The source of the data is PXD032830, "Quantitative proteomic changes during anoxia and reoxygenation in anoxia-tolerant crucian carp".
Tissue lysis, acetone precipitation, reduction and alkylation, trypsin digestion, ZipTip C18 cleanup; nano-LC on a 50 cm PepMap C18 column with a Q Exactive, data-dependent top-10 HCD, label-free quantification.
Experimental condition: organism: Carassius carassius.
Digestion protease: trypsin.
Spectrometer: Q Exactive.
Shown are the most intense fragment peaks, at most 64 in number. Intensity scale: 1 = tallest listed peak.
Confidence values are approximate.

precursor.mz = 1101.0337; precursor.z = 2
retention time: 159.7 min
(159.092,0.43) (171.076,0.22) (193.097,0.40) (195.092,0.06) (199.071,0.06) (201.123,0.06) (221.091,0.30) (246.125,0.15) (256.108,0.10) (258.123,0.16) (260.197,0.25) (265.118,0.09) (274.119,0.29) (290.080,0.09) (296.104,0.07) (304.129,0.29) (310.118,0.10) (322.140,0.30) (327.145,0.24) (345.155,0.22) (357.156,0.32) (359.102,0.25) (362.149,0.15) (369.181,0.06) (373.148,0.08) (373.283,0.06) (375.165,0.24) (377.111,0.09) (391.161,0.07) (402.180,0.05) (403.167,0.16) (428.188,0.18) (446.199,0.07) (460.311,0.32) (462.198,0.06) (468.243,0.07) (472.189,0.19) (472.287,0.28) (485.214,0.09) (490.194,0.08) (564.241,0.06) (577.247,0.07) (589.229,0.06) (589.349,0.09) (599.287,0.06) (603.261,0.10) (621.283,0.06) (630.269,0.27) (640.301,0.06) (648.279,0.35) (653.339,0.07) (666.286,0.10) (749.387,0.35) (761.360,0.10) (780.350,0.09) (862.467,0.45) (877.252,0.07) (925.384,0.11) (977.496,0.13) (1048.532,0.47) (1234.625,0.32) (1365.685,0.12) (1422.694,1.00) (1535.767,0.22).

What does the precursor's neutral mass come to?
The m/z less the proton mass (1.00728), all multiplied by 2, is 2200.053 Da.

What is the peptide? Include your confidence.
GYTSWAIGMSVADLC[+57.0215]ESILK
Reliability: 0.99

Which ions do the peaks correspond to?
1422.694,y13
1048.532,y9
862.467,y7
159.092,imm. W
193.097,a2
749.387,y6
648.279,b6-H2O
357.156,internal TSW-H2O
460.311,y4
1234.625,y11
221.091,b2
322.140,b3
274.119,internal SW
304.129,b3-H2O
359.102,internal C[+57.0215]ES-H2O
260.197,y2
327.145,internal SWA-H2O
375.165,internal TSW
1535.767,y14
345.155,internal SWA
258.123,internal WA
403.167,internal LC[+57.0215]E
246.125,internal SW-CO
977.496,y8
1365.685,y12
761.360,b7-H2O
666.286,b6
256.108,internal SW-H2O
265.118,internal YT
377.111,internal C[+57.0215]ES
589.349,y5
290.080,internal C[+57.0215]E
490.194,internal LC[+57.0215]ES
577.247,b5-H2O
391.161,b4-H2O
446.199,internal TSWA
201.123,internal SI
373.283,y3

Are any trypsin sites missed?
No missed cleavages.